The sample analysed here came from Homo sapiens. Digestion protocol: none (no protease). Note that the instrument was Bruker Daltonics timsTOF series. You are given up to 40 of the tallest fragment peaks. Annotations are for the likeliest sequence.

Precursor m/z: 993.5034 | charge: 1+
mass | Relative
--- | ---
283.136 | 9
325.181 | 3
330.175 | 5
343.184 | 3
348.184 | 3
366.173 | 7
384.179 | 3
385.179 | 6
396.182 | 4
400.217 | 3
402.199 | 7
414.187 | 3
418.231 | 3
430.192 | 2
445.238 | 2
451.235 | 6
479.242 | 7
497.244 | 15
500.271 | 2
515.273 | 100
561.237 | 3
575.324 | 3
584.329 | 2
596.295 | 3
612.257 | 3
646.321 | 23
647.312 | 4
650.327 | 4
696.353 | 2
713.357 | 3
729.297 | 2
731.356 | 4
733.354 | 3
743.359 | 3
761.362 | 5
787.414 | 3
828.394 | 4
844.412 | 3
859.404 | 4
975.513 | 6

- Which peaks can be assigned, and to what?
  283.136 int(PGQ)
348.184 b3
400.217 y4-H2O
418.231 y4
451.235 a4
479.242 b4
515.273 y5
646.321 y6
743.359 b7-H2O
761.362 b7
844.412 b8-H2O
975.513 parent-H2O

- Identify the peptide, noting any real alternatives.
  FTVMPGQTL (confidence 99%)

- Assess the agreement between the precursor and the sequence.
  Calculated m/z 993.5074 implies an error of -4.0 ppm.

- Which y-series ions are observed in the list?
  y4, y5 and y6.